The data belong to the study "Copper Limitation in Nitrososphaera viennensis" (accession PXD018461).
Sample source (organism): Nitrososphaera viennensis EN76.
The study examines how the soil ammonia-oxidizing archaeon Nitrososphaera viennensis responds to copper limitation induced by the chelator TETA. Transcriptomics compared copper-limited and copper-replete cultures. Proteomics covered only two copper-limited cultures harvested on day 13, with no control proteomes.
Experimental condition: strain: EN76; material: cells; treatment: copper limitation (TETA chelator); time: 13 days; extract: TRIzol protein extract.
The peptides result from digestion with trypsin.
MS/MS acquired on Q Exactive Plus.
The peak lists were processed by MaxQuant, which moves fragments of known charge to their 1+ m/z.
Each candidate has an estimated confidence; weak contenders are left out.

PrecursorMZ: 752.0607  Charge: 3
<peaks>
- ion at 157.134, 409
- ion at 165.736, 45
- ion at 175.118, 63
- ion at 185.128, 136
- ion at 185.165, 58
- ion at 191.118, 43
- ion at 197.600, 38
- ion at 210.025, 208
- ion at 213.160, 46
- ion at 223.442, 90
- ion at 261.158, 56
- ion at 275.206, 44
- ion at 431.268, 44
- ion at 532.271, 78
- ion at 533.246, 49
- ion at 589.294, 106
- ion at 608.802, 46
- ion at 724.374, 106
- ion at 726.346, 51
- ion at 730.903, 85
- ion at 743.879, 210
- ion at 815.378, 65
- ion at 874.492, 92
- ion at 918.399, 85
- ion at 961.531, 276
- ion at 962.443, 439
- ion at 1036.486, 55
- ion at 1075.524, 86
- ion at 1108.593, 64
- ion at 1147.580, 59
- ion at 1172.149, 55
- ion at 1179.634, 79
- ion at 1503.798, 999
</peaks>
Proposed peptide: LREGAAGC[Carbamidomethyl]FIAFSTDAQALKK [0.90]
Mods: carbamidomethylation on C8
Elemental formula: C99H160N28O30S
Calculated monoisotopic mass: 2253.1576 Da
Precursor mass error: +1.2 ppm
Intensity explained: 27%
Cleavages seen: 7 of 20
Measured neutral mass: 2253.160 Da
Matched peaks: y2 = 275.206; y8 = 874.492; y9 = 961.531; y10 = 1108.593; y11 = 1179.634; b8 = 815.378; b9 = 962.443; b10 = 1075.524; b3-H2O++ = 191.118